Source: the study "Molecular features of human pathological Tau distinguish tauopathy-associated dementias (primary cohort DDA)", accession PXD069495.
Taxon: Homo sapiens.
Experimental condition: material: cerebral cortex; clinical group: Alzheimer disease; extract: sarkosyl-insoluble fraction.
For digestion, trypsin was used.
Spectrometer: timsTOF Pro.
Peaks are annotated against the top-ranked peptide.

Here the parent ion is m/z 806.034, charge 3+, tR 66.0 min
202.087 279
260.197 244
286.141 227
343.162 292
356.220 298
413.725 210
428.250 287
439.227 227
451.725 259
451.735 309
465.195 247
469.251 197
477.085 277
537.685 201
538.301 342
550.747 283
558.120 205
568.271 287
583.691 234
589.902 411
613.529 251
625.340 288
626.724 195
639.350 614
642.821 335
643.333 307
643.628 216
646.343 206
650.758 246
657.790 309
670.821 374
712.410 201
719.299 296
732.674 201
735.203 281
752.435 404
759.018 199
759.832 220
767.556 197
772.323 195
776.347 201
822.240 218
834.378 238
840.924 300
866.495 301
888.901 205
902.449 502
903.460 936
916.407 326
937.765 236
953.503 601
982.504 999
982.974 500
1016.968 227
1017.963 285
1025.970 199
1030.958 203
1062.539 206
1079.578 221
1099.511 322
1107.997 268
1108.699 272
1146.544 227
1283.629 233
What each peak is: y3+ +TYR = 439.227 | y4+ +V = 538.301 | y5+ +T = 639.350 | y6+ +I = 752.435 | y8+ +SN = 953.503 | y17++ = 1030.958 | b3+ +LIE = 356.220 | b8+ = 916.407
Ranking:
1. LIEAEDNMNC[+71.0371]QMSNITVTYR (probable, 90%)
Elemental formula: C99H162N28O36S3
Theoretical neutral mass: 2415.0869 Da
Backbone bonds with an ion: 7 of 19
Protein match: Small nuclear ribonucleoprotein Sm D3 (SNRPD3, P62318)
Species: Homo sapiens